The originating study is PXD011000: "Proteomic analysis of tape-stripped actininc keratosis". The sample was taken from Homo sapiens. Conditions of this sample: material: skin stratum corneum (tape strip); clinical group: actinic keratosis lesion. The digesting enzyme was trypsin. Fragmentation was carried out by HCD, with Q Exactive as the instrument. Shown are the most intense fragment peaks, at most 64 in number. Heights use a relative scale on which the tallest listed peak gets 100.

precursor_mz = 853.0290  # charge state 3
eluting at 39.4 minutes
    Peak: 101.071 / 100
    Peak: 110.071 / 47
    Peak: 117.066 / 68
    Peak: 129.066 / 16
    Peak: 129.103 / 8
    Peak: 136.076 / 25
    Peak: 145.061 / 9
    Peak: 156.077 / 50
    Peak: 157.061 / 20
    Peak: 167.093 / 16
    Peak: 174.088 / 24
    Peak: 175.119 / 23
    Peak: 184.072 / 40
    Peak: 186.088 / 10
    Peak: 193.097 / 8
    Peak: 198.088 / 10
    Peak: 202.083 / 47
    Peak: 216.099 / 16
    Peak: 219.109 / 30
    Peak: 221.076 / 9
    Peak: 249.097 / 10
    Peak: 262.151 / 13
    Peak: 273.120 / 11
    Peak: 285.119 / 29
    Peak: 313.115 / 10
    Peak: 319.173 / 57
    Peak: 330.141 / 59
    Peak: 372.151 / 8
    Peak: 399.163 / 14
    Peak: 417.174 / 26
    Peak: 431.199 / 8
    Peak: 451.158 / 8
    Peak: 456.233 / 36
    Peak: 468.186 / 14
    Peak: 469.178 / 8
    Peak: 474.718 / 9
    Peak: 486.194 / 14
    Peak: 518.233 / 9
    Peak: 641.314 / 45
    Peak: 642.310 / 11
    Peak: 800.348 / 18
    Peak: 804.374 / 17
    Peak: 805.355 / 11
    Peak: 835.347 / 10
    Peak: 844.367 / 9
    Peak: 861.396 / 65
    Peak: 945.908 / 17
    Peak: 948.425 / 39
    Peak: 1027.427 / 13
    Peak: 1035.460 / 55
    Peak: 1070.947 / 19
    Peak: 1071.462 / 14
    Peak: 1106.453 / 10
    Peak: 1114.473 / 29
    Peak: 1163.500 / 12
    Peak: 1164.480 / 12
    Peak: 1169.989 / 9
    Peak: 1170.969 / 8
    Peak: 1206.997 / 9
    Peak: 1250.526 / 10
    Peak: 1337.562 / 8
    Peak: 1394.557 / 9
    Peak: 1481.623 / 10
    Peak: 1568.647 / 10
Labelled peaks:
- 175.119: y1
- 262.151: y2
- 319.173: y3
- 456.233: y4
- 641.314: y6
- 804.374: y7
- 861.396: y8
- 431.199: y8(2+)
- 948.425: y9
- 474.718: y9(2+)
- 1035.460: y10
- 518.233: y10(2+)
- 1481.623: y15
- 945.908: y19(2+)
- 1027.427: y20(2+)
- 1070.947: y21(2+)
- 1114.473: y22(2+)
- 1206.997: y24(2+)
- 145.061: b1
- 202.083: b2
- 330.141: b3
- 417.174: b4
- 1394.557: b14
- 844.367: y8-NH3
- 1169.989: y23-NH3(2+)
- 184.072: b2-H2O
- 313.115: b3-NH3
- 399.163: b4-H2O
- 486.194: b5-H2O
- 117.066: a1
- 174.088: a2
- 186.088: internal GQ
- 198.088: internal QS-H2O
- 216.099: internal QS
- 273.120: internal GQS
- 101.071: Q immonium
- 110.071: H immonium
- 136.076: Y immonium
Suggested sequence: [Carbamidomethyl]-SGQSSYGQHSSGSSQSSGYGQHGSR (confidence 90%)
Mods: carbamidomethylation on the N-terminus
Molecular formula: C100H149N37O43
Calculated monoisotopic mass: 2556.0610 Da
Matched intensity: 74%
Bonds covered: 17 of 24
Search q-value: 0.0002
From protein: Filaggrin-2 (FLG2, Q5D862)
Species: Homo sapiens
Observed mass: 2556.065 Da